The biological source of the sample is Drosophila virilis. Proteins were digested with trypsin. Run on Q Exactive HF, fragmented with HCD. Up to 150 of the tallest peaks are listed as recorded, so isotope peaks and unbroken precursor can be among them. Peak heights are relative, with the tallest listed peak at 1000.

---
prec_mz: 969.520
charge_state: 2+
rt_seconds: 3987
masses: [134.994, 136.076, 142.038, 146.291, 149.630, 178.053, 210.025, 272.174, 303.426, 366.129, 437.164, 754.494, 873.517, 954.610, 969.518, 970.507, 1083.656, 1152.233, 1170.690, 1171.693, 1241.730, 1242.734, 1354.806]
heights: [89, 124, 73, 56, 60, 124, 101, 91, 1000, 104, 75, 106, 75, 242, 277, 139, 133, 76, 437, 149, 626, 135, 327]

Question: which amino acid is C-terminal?
The residue is arginine (R).

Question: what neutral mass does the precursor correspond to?
Result 1937.025 Da; calc: (m/z − 1.00728) × 2.

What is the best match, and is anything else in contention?
SYDAFLASESLIKQIPR [0.99]

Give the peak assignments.
y_2 at 272.174 | y_6 at 754.494 | y_8 at 954.610 | y_9 at 1083.656 | y_10 at 1170.690 | y_11 at 1241.730 | y_12 at 1354.806 | b_3 at 366.129 | b_4 at 437.164 | p++ at 969.518 | immonium Y at 136.076 | y_10 M+1 at 1171.693 | y_11 M+1 at 1242.734

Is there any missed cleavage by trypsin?
Yes; the enzyme missed 1, after K13.

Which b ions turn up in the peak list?
b3 and b4.

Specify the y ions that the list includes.
y2, y6, y8, y9, y10, y11 and y12.